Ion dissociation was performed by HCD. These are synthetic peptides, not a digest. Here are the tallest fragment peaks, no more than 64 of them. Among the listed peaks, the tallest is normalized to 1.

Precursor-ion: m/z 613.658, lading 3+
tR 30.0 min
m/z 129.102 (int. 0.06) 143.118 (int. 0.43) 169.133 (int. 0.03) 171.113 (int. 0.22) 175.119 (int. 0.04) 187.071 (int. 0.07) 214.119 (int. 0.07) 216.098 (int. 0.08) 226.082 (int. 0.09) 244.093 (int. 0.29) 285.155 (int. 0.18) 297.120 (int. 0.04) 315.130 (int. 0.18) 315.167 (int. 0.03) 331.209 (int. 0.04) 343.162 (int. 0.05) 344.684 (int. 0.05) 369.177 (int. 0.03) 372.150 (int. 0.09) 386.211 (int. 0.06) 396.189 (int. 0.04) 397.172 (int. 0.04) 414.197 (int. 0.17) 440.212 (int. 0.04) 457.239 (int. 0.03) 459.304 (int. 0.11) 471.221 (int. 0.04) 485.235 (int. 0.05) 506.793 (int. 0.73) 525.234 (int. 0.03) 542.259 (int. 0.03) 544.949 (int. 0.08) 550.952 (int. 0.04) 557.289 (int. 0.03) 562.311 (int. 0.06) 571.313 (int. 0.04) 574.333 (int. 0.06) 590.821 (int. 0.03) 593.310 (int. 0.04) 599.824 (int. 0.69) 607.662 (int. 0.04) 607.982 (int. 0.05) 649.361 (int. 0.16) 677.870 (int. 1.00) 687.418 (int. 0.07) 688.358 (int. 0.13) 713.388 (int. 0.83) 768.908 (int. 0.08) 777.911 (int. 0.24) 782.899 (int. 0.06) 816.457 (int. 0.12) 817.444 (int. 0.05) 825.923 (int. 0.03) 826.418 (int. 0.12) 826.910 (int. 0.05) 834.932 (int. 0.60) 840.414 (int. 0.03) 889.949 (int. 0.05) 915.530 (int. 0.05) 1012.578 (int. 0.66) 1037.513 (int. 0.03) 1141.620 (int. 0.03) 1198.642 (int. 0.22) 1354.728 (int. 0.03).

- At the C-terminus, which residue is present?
  It is arginine (R).

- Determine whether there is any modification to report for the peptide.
  None to report.

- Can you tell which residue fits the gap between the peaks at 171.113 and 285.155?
  The spacing of 114.042 matches asparagine (N), whose residue mass is 114.043.

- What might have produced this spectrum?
    AVNEAGVGEPVELDKGVR	confident

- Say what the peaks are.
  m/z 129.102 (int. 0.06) [?] 143.118 (int. 0.43) [a2] 169.133 (int. 0.03) [?] 171.113 (int. 0.22) [b2] 175.119 (int. 0.04) [y1] 187.071 (int. 0.07) [int(GE)] 214.119 (int. 0.07) [int(VN)] 216.098 (int. 0.08) [int(NE-CO)] 226.082 (int. 0.09) [int(NE-H2O)] 244.093 (int. 0.29) [int(NE)] 285.155 (int. 0.18) [b3] 297.120 (int. 0.04) [int(NEA-H2O)] 315.130 (int. 0.18) [int(NEA)] 315.167 (int. 0.03) [?] 331.209 (int. 0.04) [y3] 343.162 (int. 0.05) [int(VNE)] 344.684 (int. 0.05) [?] 369.177 (int. 0.03) [?] 372.150 (int. 0.09) [int(NEAG)] 386.211 (int. 0.06) [?] 396.189 (int. 0.04) [b4-H2O] 397.172 (int. 0.04) [b4-NH3] 414.197 (int. 0.17) [b4] 440.212 (int. 0.04) [?] 457.239 (int. 0.03) [a5] 459.304 (int. 0.11) [y4] 471.221 (int. 0.04) [?] 485.235 (int. 0.05) [b5] 506.793 (int. 0.73) [y9++] 525.234 (int. 0.03) [b6-NH3] 542.259 (int. 0.03) [b6] 544.949 (int. 0.08) [?] 550.952 (int. 0.04) [?] 557.289 (int. 0.03) [?] 562.311 (int. 0.06) [y10-H2O++] 571.313 (int. 0.04) [y10++] 574.333 (int. 0.06) [y5] 590.821 (int. 0.03) [y11-H2O++] 593.310 (int. 0.04) [?] 599.824 (int. 0.69) [y11++] 607.662 (int. 0.04) [?] 607.982 (int. 0.05) [precursor-NH3+++] 649.361 (int. 0.16) [y12++] 677.870 (int. 1.00) [y13++] 687.418 (int. 0.07) [y6] 688.358 (int. 0.13) [?] 713.388 (int. 0.83) [y14++] 768.908 (int. 0.08) [y15-H2O++] 777.911 (int. 0.24) [y15++] 782.899 (int. 0.06) [?] 816.457 (int. 0.12) [y7] 817.444 (int. 0.05) [?] 825.923 (int. 0.03) [y16-H2O++] 826.418 (int. 0.12) [y16-NH3++] 826.910 (int. 0.05) [?] 834.932 (int. 0.60) [y16++] 840.414 (int. 0.03) [?] 889.949 (int. 0.05) [?] 915.530 (int. 0.05) [y8] 1012.578 (int. 0.66) [y9] 1037.513 (int. 0.03) [?] 1141.620 (int. 0.03) [y10] 1198.642 (int. 0.22) [y11] 1354.728 (int. 0.03) [y13].

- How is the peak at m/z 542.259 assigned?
  The ion at m/z 542.259 is b6, corresponding to the first 6 residues (AVNEAG), charge 1+.